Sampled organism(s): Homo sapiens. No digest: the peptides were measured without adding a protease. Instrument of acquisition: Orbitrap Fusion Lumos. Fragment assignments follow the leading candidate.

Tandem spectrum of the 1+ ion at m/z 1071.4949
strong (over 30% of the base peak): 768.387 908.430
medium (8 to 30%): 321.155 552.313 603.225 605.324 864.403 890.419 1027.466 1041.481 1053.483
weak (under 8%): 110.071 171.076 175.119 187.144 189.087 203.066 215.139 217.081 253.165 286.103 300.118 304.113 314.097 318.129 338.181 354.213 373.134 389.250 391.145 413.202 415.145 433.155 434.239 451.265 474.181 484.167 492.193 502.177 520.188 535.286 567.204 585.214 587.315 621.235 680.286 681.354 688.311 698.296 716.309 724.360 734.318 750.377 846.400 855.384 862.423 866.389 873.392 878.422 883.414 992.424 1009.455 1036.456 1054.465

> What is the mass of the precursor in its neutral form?
It comes to 1070.488 Da, via (m/z − 1.00728) × 1.

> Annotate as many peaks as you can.
- 338.181: y2
- 451.265: y3
- 552.313: y4
- 681.354: y5
- 768.387: y6
- 883.414: y7
- 189.087: b2
- 304.113: b3
- 391.145: b4
- 520.188: b5
- 621.235: b6
- 734.318: b7
- 890.419: b8
- 535.286: y4-NH3
- 750.377: y6-H2O
- 866.389: y7-NH3
- 373.134: b4-H2O
- 502.177: b5-H2O
- 603.225: b6-H2O
- 716.309: b7-H2O
- 873.392: b8-NH3
- 492.193: a5
- 862.423: a8
- 1053.483: p-H2O
- 1054.465: p-NH3
- 187.144: internal TL-CO
- 203.066: internal DS
- 215.139: internal TL
- 217.081: internal TD
- 300.118: internal SET-H2O
- 318.129: internal SET
- 433.155: internal TDSE

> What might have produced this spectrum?
STDSETLRY 99%